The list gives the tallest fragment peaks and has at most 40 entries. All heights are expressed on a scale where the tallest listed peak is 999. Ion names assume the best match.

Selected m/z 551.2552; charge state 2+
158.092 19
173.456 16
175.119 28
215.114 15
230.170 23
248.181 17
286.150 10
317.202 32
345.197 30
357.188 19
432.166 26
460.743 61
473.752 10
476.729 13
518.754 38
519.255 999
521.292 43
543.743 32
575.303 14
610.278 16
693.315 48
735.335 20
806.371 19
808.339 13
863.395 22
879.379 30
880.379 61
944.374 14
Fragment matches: 175.119: y1; 610.278: y5; 345.197: b1; 158.092: y1-NH3; 215.114: y2-NH3; 286.150: y3-NH3; 693.315: y6-CH4SO; 575.303: b3-CH4SO; 735.335: b4-CH4SO; 806.371: b5-CH4SO; 863.395: b6-CH4SO; 317.202: a1; 519.255: parent-CH4SO++; 230.170: cleaved tag
Candidates, best first:
- [+229.1629]-DM[+15.9949]FC[+57.0215]AGR [strong]
Modifications: a TMT 6/10/11-plex tag on the N-terminus, oxidation on M2 and carbamidomethylation on C4
Formula: C42[13C]4H73N12[15N]O14S2
Mass error: +1.1 ppm
Matched intensity: 77%
Cleavages seen: 3 of 6
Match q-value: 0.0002
Taxon: Homo sapiens
Order not fixed by the main ion series: F3-G6

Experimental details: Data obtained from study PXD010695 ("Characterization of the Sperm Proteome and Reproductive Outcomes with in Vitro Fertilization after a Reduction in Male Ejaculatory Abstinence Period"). This one is from Homo sapiens. Experimental condition: material: sperm from semen; clinical group: normal. The digesting enzyme was trypsin. Instrument = Orbitrap Fusion; fragmentation = HCD.